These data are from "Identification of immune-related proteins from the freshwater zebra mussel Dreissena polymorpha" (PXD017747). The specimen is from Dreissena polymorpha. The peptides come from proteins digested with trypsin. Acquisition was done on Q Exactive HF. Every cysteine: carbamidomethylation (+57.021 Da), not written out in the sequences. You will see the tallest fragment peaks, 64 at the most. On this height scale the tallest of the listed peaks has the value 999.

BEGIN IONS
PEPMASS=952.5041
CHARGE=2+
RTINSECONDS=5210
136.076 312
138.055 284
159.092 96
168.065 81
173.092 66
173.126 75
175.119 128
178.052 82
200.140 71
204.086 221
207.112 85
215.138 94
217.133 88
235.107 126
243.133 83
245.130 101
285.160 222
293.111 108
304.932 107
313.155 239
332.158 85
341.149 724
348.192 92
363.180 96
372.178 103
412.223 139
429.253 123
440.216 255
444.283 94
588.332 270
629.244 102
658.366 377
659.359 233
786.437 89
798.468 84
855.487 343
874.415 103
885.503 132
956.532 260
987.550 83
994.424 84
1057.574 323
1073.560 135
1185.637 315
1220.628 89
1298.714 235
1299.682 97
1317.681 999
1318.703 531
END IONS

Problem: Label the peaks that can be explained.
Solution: 175.119 y1, 207.112 a2, 235.107 b2, 348.192 b3, 363.180 y3, 372.178 int. LEE, 658.366 y6, 786.437 y7, 885.503 y8, 956.532 y9, 1057.574 y10, 1185.637 y11, 1298.714 y12

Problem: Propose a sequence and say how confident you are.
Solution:
- SFLEELQTAVQPVVMGR 99%